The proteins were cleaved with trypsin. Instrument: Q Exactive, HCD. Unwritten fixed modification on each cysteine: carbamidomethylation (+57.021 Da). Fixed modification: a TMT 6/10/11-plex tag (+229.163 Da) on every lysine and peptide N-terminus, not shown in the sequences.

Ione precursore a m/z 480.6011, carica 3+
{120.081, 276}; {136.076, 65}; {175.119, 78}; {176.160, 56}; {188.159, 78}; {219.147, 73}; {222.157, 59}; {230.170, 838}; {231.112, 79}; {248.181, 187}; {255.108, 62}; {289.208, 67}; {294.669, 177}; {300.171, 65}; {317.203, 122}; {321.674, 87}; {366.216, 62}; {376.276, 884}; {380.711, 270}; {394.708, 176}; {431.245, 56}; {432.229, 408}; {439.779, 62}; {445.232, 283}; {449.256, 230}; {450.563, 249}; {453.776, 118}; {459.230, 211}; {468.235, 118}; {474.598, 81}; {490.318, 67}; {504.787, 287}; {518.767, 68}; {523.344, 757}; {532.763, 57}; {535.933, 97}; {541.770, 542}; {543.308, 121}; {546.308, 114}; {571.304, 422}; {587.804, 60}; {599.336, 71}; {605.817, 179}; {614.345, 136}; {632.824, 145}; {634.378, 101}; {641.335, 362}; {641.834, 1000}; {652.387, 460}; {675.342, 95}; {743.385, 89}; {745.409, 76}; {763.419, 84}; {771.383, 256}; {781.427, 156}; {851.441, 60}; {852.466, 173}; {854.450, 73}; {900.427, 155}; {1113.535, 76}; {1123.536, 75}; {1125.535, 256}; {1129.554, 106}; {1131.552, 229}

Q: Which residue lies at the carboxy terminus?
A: That is lysine (K).

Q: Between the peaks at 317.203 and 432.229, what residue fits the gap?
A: Gap: 115.026 | Match: aspartate (D) | Residue mass: 115.027

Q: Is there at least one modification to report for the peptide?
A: None to report.

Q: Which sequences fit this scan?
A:
1. SDRAEEFK [0.99]

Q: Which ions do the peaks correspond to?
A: 376.276 = y1; 230.170 = tag ion; 523.344 = y2; 652.387 = y3; 571.304 = b3-NH3; 432.229 = b2; 504.787 = y6²⁺; 120.081 = immonium F; 771.383 = b5-NH3; 459.230 = b6²⁺; 294.669 = b3²⁺; 394.708 = b5²⁺; 852.466 = y5; 781.427 = y4; 900.427 = b6-NH3; 317.203 = b1; 634.378 = y3-H2O; 321.674 = b4-NH3²⁺; 763.419 = y4-H2O; 474.598 = p-H2O³⁺; 289.208 = a1; 532.763 = b7²⁺

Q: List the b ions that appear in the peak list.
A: b1, b2, b3, b5, b6 and b7.

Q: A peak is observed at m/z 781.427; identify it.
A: The annotation at m/z 781.427 is y4, which stands for the last 4 residues (EEFK), charge 1+.

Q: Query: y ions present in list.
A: y1, y2, y3, y4, y5 and y6.